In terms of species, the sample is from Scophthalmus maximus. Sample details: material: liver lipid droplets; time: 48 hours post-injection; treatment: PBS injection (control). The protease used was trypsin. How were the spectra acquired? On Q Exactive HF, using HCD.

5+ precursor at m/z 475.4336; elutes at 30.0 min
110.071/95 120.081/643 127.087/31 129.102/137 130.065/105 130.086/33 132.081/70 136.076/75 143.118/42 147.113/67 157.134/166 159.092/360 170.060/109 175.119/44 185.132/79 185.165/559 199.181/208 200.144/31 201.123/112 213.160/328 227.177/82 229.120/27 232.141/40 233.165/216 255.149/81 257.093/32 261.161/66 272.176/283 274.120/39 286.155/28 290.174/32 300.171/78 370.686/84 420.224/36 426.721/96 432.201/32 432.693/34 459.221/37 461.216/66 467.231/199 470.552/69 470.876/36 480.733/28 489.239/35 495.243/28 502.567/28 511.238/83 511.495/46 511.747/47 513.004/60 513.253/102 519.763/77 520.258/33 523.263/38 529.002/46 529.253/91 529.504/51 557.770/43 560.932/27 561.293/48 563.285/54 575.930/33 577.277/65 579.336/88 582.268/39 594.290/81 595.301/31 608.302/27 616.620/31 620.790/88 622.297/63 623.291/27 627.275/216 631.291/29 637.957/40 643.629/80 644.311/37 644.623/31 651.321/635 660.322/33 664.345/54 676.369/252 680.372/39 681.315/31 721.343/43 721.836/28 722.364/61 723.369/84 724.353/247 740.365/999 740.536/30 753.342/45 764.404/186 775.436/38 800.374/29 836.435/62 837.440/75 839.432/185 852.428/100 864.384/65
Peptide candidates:
  FLALGQHTPFM[+15.9949]HIGM[+15.9949]AHNYR (confident)
Mods: oxidation on M11 and oxidation on M15 | Elemental formula: C107H157N31O27S2 | Mass error: +0.4 ppm | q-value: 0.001 | Precursor neutral mass: 2372.132 Da | Stretches of unproven order: F1-L2, G5-T8, P9-F10, G14-M15, A16-Y19
Assignments:
imm H	110.071
imm F	120.081
imm Y	136.076
y1+	175.119
a2+	233.165
b2+	261.161
y7++	432.693
y8++	489.239
y12+++	502.567
y9++	557.770
y10++	631.291
y16+++	643.629
y5+	660.322
y17+++	681.315
y12-CH4SO++	721.343
y12++	753.342
y7+	864.384